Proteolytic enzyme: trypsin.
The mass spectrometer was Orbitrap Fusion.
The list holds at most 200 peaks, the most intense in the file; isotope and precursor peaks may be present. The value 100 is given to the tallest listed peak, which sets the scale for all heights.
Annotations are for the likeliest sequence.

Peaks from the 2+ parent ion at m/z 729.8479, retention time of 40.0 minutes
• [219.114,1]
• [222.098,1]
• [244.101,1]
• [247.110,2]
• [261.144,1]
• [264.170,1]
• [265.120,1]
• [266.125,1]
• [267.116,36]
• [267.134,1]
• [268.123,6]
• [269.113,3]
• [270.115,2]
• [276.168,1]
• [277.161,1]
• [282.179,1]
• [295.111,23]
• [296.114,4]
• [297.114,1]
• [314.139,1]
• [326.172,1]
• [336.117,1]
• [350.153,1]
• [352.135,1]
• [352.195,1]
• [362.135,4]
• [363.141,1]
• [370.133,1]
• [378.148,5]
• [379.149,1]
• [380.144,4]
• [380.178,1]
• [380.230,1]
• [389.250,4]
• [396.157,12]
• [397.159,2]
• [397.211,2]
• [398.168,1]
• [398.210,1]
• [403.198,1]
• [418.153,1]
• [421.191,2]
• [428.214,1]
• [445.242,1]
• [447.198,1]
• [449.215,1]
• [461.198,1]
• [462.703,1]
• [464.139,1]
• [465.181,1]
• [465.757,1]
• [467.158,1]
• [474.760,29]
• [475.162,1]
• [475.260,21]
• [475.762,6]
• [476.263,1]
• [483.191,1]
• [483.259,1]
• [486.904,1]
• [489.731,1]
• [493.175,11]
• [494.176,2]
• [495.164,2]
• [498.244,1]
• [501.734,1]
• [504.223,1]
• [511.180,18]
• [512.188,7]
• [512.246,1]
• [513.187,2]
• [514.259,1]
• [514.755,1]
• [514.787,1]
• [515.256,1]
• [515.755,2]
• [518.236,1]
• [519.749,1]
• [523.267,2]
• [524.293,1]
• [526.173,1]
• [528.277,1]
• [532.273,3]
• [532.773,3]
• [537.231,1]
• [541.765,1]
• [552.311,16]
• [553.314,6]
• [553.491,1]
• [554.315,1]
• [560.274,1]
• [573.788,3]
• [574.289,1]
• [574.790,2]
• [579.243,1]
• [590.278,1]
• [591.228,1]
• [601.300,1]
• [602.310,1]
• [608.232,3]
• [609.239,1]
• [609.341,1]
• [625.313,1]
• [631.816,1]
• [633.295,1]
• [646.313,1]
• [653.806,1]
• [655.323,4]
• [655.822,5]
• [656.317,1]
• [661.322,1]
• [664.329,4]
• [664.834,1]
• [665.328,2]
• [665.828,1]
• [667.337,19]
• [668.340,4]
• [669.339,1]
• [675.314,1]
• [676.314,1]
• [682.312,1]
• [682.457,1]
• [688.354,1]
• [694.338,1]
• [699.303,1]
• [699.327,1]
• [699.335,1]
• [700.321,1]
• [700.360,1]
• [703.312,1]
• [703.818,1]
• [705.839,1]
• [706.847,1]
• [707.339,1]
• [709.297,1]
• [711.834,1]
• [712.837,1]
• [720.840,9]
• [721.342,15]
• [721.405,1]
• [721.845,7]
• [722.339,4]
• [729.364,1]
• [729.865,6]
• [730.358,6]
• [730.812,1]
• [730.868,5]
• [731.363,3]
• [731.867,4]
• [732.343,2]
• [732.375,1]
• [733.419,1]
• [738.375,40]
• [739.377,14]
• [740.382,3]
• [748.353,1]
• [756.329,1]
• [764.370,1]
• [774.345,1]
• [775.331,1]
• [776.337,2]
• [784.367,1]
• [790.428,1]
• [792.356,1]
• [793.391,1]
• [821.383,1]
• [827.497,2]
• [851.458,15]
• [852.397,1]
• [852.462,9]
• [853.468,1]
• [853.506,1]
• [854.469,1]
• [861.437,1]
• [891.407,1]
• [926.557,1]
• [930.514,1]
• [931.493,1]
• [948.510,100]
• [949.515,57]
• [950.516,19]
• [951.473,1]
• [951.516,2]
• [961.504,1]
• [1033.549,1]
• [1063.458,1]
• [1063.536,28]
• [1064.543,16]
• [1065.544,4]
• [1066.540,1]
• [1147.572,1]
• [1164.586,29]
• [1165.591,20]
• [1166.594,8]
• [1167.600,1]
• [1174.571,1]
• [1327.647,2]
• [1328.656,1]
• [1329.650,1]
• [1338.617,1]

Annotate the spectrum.
948.510: y8, 949.515: y8 M+1, 738.375: y6, 267.116: a2, 474.760: y8 2+, 1164.586: y10, 1063.536: y9, 295.111: b2, 475.260: y8 2+ M+1, 1165.591: y10 M+1, 667.337: y5, 950.516: y8 M+2, 511.180: b4, 1064.543: y9 M+1, 552.311: y4, 721.342: prec-H2O 2+ M+1, 851.458: y7, 739.377: y6 M+1, 396.157: b3, 493.175: b4-H2O, 720.840: prec-H2O 2+, 852.462: y7 M+1, 1166.594: y10 M+2, 512.188: b4 M+1, 721.845: prec-H2O 2+ M+2, 553.314: y4 M+1, 475.762: y8 2+ M+2, 378.148: b3-H2O, 655.822: y11-H2O 2+ M+1, 668.340: y5 M+1, 655.323: y11-H2O 2+, 362.135: int(YTD-H2O), 389.250: y3, 296.114: b2 M+1, 664.329: y11 2+, 1065.544: y9 M+2, 380.144: int(YTD), 740.382: y6 M+2, 532.273: y9 2+, 608.232: b5, 532.773: y9 2+ M+1, 573.788: y10-H2O 2+, 513.187: b4 M+2, 397.159: b3 M+1, 494.176: b4-H2O M+1, 951.516: y8 M+3, 574.790: y10-H2O 2+ M+2, 523.267: y9-H2O 2+, 1327.647: y11, 297.114: b2 M+2, 574.289: y10-H2O 2+ M+1, 1328.656: y11 M+1, 853.468: y7 M+2, 792.356: b7, 1167.600: y10 M+3, 609.239: b5 M+1, 276.168: y2, 664.834: y11 2+ M+1, 476.263: y8 2+ M+3, 483.191: a4, 1066.540: y9 M+3, 465.757: y8-H2O 2+, 363.141: int(YTD-H2O) M+1, 379.149: b3-H2O M+1, 854.469: y7 M+3, 931.493: y8-NH3, 703.312: b6-H2O, 265.120: int(YT), 1329.650: y11 M+2, 669.339: y5 M+2, 554.315: y4 M+2, 326.172: int(DPI), 774.345: b7-H2O, 282.179: int(PIA)

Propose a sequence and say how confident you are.
MYTDPIADYLTR, high, 99%

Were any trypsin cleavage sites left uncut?
No missed sites.